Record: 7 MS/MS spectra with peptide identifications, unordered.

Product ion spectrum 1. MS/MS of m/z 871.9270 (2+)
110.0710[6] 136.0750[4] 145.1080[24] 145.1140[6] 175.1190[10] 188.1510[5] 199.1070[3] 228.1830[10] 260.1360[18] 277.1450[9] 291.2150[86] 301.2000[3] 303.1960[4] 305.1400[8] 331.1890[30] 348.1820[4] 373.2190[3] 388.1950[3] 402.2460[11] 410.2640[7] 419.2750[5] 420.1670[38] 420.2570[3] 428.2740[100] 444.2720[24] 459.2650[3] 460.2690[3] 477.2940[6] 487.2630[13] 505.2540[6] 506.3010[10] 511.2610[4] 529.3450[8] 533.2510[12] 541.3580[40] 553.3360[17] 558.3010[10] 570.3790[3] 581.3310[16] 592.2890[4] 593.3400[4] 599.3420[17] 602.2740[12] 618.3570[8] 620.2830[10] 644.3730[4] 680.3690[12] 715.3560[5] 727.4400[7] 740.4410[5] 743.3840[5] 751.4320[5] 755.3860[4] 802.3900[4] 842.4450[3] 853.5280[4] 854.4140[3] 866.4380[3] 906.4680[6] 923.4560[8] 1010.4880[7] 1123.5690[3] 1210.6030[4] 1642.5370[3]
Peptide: (itraq4)-C(cam)DLSLSGGESSSQK(itraq4) - very high
Fragment matches: 145.1080 whole tag, 277.1450 a1+, 291.2150 y1+, 305.1400 b1+, 402.2460 y2-NH3+, 419.2750 y2+, 420.1670 b2+, 505.2540 a3+, 506.3010 y3+, 533.2510 b3+, 592.2890 a4+, 593.3400 y4+, 602.2740 b4-H2O+, 620.2830 b4+, 680.3690 y5+, 715.3560 b5-H2O+, 802.3900 b6-H2O+, 866.4380 y7+, 923.4560 y8+, 1010.4880 y9+, 1123.5690 y10+, 1210.6030 y11+

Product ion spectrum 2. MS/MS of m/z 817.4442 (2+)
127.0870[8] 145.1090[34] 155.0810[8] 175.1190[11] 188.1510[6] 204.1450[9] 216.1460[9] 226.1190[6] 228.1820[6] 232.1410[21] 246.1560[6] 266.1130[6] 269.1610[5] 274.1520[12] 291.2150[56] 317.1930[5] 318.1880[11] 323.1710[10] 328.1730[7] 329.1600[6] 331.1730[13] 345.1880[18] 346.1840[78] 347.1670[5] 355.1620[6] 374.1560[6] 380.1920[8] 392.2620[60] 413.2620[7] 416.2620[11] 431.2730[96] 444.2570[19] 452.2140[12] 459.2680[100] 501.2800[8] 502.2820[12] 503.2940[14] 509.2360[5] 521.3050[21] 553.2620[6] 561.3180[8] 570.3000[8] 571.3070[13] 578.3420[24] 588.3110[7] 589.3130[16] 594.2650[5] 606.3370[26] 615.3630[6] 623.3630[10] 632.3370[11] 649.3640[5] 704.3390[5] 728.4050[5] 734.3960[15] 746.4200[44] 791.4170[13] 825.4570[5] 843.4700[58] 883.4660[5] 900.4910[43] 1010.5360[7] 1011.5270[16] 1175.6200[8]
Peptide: (itraq4)-SNLFQGPPQETK(itraq4) - very high
Fragment matches: 127.0870 internal-GP-CO, 145.1090 whole tag, 155.0810 internal-GP, 204.1450 a1+, 226.1190 internal-PQ, 232.1410 b1+, 291.2150 y1+, 318.1880 a2+, 323.1710 internal-PPQ, 328.1730 b2-H2O+, 329.1600 b2-NH3+, 346.1840 b2+, 355.1620 internal-PQE, 380.1920 internal-QGPP, 392.2620 y2+, 431.2730 a3+, 452.2140 internal-PPQE, 459.2680 b3+, 503.2940 y3-H2O+, 521.3050 y3+, 553.2620 internal-PPQET, 578.3420 a4+, 588.3110 y9++, 589.3130 b4-NH3+, 606.3370 b4+, 632.3370 y4-NH3+, 649.3640 y4+, 728.4050 y5-H2O+, 734.3960 b5+, 746.4200 y5+, 791.4170 b6+, 825.4570 y6-H2O+, 843.4700 y6+, 883.4660 y7-NH3+, 900.4910 y7+, 1010.5360 y8-H2O+, 1011.5270 y8-NH3+, 1175.6200 y9+

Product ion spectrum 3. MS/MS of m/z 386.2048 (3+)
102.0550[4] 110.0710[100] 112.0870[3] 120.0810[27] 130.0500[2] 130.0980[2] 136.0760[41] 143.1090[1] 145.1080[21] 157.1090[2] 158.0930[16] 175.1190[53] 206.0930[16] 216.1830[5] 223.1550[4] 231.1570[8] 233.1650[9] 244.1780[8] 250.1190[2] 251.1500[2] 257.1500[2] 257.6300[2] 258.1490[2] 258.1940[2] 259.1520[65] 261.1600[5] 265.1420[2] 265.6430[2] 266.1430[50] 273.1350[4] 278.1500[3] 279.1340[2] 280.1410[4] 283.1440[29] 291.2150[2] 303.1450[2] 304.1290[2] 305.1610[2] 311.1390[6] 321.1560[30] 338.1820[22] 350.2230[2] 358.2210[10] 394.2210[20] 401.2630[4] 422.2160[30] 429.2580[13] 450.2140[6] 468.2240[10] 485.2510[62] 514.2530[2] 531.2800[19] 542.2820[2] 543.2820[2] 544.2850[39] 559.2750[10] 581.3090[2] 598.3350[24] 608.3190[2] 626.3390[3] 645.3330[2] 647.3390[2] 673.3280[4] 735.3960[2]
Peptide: (itraq4)-NYHIFYR - very high
Fragment matches: 110.0710 H immonium, 112.0870 R-NH3 immonium, 120.0810 F immonium, 136.0760 Y immonium, 145.1080 whole tag, 157.1090 y1-H2O+, 158.0930 y1-NH3+, 175.1190 y1+, 223.1550 internal-HI-CO, 231.1570 a1+, 233.1650 internal-IF-CO, 251.1500 internal-HI, 259.1520 b1+, 261.1600 internal-IF, 280.1410 b3++, 283.1440 internal-FY-CO, 311.1390 internal-FY, 321.1560 y2-NH3+, 338.1820 y2+, 394.2210 a2+, 422.2160 b2+, 468.2240 y3-NH3+, 485.2510 y3+, 531.2800 a3+, 559.2750 b3+, 581.3090 y4-NH3+, 598.3350 y4+, 735.3960 y5+

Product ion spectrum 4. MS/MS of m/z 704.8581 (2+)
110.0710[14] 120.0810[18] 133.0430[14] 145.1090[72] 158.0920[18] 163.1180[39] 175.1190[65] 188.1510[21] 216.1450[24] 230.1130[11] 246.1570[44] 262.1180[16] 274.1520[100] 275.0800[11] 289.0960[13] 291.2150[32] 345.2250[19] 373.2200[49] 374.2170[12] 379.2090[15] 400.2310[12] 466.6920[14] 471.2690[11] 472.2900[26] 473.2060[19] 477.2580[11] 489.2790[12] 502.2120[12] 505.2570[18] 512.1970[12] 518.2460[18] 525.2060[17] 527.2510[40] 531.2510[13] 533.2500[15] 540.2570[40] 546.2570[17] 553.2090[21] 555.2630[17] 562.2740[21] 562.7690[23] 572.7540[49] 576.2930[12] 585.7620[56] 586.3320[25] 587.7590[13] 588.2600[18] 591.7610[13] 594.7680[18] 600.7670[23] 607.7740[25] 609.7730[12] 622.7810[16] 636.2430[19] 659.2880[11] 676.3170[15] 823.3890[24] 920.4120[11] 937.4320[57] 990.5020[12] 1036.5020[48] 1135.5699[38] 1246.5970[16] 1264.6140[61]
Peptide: (itraq4)-EVVNFNC(cam)QVR - very high
Fragment matches: 120.0810 F immonium, 133.0430 C(cam) immonium, 145.1090 whole tag, 158.0920 y1-NH3+, 175.1190 y1+, 246.1570 a1+, 274.1520 b1+, 345.2250 a2+, 373.2200 b2+, 472.2900 b3+, 502.2120 internal-NC(cam)QV, 562.2740 y4+, 586.3320 b4+, 659.2880 y5-NH3+, 676.3170 y5+, 823.3890 y6+, 920.4120 y7-NH3+, 937.4320 y7+, 1036.5020 y8+, 1135.5699 y9+

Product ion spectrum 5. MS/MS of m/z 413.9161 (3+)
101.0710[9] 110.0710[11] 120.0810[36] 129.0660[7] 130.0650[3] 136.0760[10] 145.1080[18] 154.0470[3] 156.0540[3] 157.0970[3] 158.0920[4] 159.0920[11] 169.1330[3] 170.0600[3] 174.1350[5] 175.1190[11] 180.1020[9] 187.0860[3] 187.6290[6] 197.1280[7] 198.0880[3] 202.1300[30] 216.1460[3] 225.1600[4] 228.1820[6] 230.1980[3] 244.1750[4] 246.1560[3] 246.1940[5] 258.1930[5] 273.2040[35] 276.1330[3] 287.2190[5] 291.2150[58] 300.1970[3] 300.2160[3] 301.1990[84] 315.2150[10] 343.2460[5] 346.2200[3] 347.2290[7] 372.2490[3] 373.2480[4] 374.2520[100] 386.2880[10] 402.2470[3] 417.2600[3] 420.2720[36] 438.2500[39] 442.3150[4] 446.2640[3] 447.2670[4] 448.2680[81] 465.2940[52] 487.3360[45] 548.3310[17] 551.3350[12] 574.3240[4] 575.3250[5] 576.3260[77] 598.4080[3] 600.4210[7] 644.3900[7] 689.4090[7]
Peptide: (itraq4)-GVFQILM(ox)K(itraq4) - very high
Fragment matches: 101.0710 Q immonium, 120.0810 F immonium, 145.1080 whole tag, 174.1350 a1+, 202.1300 b1+, 273.2040 a2+, 276.1330 internal-FQ, 291.2150 y1+, 301.1990 b2+, 374.2520 y2-CH4SO+, 420.2720 a3+, 438.2500 y2+, 448.2680 b3+, 487.3360 y3-CH4SO+, 548.3310 a4+, 551.3350 y3+, 576.3260 b4+, 600.4210 y4-CH4SO+, 689.4090 b5+

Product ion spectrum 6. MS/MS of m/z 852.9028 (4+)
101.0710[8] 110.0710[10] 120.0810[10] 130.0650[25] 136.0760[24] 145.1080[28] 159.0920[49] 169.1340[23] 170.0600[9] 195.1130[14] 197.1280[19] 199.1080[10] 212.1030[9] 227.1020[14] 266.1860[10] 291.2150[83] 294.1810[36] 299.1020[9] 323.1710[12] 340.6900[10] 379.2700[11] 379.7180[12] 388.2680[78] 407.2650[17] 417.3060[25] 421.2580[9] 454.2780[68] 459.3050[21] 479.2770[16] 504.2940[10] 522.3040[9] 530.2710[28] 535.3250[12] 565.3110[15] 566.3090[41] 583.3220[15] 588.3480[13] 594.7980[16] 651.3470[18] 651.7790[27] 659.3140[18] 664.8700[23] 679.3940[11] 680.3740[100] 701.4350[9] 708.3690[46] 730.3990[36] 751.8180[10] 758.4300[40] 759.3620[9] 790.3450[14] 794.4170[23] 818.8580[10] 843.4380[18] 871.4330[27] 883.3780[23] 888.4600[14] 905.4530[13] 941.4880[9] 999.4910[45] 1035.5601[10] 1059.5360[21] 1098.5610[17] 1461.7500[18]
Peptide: (itraq4)-K(itraq4)PEDWDEEM(ox)DGEWEPPVIQNPEYK(itraq4) - very high
Fragment matches: 101.0710 Q immonium, 136.0760 Y immonium, 145.1080 whole tag, 159.0920 W immonium, 169.1340 internal-PV-CO, 195.1130 internal-PP, 197.1280 internal-PV, 199.1080 internal-PE-CO, 212.1030 internal-NP, 227.1020 internal-PE, 291.2150 y1+, 294.1810 internal-PPV, 340.6900 y4++, 379.7180 b4++, 407.2650 internal-PPVI, 417.3060 b1+, 454.2780 y2+, 530.2710 b6++, 535.3250 internal-PPVIQ, 565.3110 y3-H2O+, 583.3220 y3+, 594.7980 b7++, 659.3140 b8++, 664.8700 y10++, 680.3740 y4+, 758.4300 b4+, 790.3450 b10++, 794.4170 y5+, 818.8580 b11++, 883.3780 b12++, 905.4530 y6-NH3+, 1035.5601 y7+, 1059.5360 b6+

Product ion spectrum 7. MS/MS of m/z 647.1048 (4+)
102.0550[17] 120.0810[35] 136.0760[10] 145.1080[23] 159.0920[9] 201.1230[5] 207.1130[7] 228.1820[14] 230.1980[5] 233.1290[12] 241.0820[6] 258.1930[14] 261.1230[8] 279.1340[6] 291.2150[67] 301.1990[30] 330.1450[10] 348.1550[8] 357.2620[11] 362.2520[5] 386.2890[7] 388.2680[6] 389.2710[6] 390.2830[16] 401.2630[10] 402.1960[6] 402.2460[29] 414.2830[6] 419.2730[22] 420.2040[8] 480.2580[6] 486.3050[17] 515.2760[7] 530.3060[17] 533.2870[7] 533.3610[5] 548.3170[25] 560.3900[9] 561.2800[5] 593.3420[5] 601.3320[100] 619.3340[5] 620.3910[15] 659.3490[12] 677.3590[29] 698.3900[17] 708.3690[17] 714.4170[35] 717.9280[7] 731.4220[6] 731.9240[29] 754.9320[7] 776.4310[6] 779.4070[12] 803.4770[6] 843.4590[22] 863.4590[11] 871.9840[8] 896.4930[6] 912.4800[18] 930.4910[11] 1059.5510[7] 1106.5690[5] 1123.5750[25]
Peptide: (itraq4)-LVEDLESFLK(itraq4)PYSVEEQK(itraq4) - very high
Fragment matches: 102.0550 E immonium, 120.0810 F immonium, 136.0760 Y immonium, 145.1080 whole tag, 230.1980 a1+, 233.1290 internal-PY-CO, 258.1930 b1+, 261.1230 internal-PY, 291.2150 y1+, 330.1450 internal-PYS-H2O, 348.1550 internal-PYS, 357.2620 b2+, 386.2890 internal-LK(itraq4), 401.2630 y2-H2O+, 402.2460 y2-NH3+, 419.2730 y2+, 486.3050 b3+, 530.3060 y3-H2O+, 533.3610 internal-FLK(itraq4), 548.3170 y3+, 601.3320 b4+, 620.3910 internal-SFLK(itraq4), 659.3490 y4-H2O+, 677.3590 y4+, 698.3900 y9++, 714.4170 b5+, 731.9240 b10++, 754.9320 y10++, 776.4310 y5+, 843.4590 b6+, 863.4590 y6+, 871.9840 y12++, 896.4930 b13-H2O++, 912.4800 b7-H2O+, 930.4910 b7+, 1059.5510 b8-H2O+, 1123.5750 y8+

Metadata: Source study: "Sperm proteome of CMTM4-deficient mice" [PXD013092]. The specimen is from Mus musculus. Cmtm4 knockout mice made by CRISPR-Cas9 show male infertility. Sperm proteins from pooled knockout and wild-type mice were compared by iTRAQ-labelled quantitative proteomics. Sample conditions: material: sperm; itraq mix: Cmtm4 knockout and wild type. Peptides were generated by digestion with trypsin. Spectrometer: Q Exactive.